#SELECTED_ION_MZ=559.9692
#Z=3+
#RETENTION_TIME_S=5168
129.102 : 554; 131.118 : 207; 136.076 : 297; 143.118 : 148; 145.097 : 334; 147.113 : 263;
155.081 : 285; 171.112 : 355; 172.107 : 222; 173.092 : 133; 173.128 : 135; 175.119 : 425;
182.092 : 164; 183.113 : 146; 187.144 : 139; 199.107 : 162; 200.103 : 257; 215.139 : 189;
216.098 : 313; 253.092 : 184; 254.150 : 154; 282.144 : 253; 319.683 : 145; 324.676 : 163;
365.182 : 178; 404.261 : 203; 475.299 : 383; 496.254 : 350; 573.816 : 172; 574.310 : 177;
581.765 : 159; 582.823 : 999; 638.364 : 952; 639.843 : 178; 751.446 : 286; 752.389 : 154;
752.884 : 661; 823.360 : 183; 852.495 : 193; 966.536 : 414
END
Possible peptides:
* QAVTNPTNTLYATKR: 99%
Molecular formula: C72H120N22O24 | Monoisotopic mass: 1676.8846 Da | Precursor mass error: +0.7 ppm | Backbone bonds with an ion: 10 of 14 | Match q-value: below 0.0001 | Source protein: Uncharacterized protein (TRIADDRAFT_64372, B3SBY2) | Location: 66-80 | Observed mass: 1676.886 Da | Order taken from the database: Q1-A2, V3-T4, P6-T7, T13-K14
Ion assignments: y1+ at 175.119 | y3+ at 404.261 | y4+ at 475.299 | y5+ at 638.364 | y5++ at 319.683 | y6+ at 751.446 | y7+ at 852.495 | y8+ at 966.536 | y10++ at 582.823 | y11++ at 639.843 | b2+ at 200.103 | b14++ at 752.389 | y10-H2O++ at 573.816 | y10-NH3++ at 574.310 | b2-H2O+ at 182.092 | b3-NH3+ at 282.144 | b5-H2O+ at 496.254 | a2+ at 172.107 | int(AV-CO) at 143.118 | int(AT-CO) at 145.097 | int(AT-H2O) at 155.081 | int(AV) at 171.112 | int(AT) at 173.092 | int(TL-CO) at 187.144 | int(PT) at 199.107 | int(TL) at 215.139 | int(TN) at 216.098 | imm. Y at 136.076

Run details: Taxonomy: Trichoplax sp. H2. The digestion used trypsin. The instrument was Q Exactive, and the fragmentation method was HCD.